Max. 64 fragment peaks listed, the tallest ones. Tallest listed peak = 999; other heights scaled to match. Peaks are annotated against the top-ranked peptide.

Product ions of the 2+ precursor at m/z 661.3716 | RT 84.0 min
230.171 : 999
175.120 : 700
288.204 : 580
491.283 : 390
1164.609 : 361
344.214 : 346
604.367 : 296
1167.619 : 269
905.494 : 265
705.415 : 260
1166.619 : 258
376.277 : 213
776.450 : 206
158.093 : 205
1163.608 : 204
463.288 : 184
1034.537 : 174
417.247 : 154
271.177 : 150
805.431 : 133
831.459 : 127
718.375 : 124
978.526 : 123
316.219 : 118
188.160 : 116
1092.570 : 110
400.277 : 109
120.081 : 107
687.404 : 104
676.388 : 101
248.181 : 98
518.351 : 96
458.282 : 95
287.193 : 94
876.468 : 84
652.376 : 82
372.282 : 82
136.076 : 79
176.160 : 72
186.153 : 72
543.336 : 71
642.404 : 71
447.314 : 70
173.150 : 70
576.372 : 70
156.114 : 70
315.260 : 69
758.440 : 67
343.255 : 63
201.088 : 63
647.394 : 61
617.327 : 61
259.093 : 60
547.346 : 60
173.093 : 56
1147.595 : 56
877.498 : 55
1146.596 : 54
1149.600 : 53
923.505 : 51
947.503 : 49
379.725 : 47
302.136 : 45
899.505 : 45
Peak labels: 120.081 [immonium F] | 158.093 [y1-NH3] | 173.093 [int(TA)] | 175.120 [y1] | 201.088 [int(AE)] | 230.171 [cleaved tag] | 259.093 [int(EE)] | 271.177 [y2-NH3] | 288.204 [y2] | 302.136 [int(TAE)] | 316.219 [a1] | 344.214 [b1] | 417.247 [y3] | 463.288 [a2] | 491.283 [b2] | 576.372 [a3] | 604.367 [b3] | 617.327 [y5] | 687.404 [b4-H2O] | 705.415 [b4] | 718.375 [y6] | 758.440 [b5-H2O] | 776.450 [b5] | 831.459 [y7] | 877.498 [a6] | 905.494 [b6] | 978.526 [y8] | 1034.537 [b7]
Potential peptides:
- (+229.16)-NFITAEELR, 99%
Monoisotopic mass: 1320.7241 Da
Precursor mass error: +3.5 ppm
Bond coverage: 8 of 8
Protein's organism: Mus musculus
Measured neutral mass: 1320.729 Da
Order taken from the database: none

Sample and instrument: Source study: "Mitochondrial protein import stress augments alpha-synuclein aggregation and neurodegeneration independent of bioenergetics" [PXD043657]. The sample originates from Mus musculus. The sample: material: spinal cord, Triton X-100 insoluble fraction; extract: 0.5% Triton X-100 insoluble fraction. Proteins were digested with trypsin. Mass spectrometer used: Orbitrap Fusion Lumos.